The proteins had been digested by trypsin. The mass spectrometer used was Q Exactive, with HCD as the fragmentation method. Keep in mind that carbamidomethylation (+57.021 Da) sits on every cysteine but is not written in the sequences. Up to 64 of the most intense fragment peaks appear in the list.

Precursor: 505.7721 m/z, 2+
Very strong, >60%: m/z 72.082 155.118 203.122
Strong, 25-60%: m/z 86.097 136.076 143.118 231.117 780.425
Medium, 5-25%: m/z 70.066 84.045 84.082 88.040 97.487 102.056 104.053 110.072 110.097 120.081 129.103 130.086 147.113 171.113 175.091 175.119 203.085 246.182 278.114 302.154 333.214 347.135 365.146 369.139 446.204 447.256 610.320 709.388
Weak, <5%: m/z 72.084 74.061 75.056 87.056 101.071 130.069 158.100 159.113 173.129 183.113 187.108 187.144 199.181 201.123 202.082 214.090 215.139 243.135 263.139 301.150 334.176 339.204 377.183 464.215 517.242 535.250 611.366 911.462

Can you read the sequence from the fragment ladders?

The neutral mass is 1009.530 Da for the 2+ precursor at m/z 505.7721.

y series, read from the C-terminus, starting from water plus a proton (19.018):
y1 147.113: +128.095 = K
y2 246.182: +99.069 = V
y3 333.214: +87.032 = S
y4 447.256: +114.042 = N
y5 610.320: +163.064 = Y
y6 709.388: +99.068 = V
y7 780.425: +71.037 = A
y8 911.462: +131.037 = M
From the end of the y ladder to the whole peptide (MH+): 99.07 = V

With a proton (1.007) as the starting point, the b ladder from the N-terminus reads:
b2 231.117: +230.110 = a gap (could be E + T, or M + V, in either order)
b3 302.154: +71.037 = A

Sequence matched: VMAVYNSVK (theoretical mass 1009.527 Da).

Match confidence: 0.99
Marked peaks: immonium V (72.082); immonium K-NH3 (84.082); immonium N (87.056); immonium M (104.053); y1-H2O (129.103); y1-NH3 (130.086); immonium Y (136.076); int AV-CO (143.118); y1 (147.113); int SV-CO (159.113); int AV (171.113); int MA-CO (175.091); int SV (187.108); int NS (202.082); int MA (203.085); a2 (203.122); b2 (231.117); y2 (246.182); int VY (263.139); int YN (278.114); int NSV (301.150); b3 (302.154); y3 (333.214); int AVY (334.176); int YNS-H2O (347.135); int YNS (365.146); int VYN (377.183); y4 (447.256); int VYNS (464.215); y5 (610.320); y6 (709.388); y7 (780.425); y8 (911.462)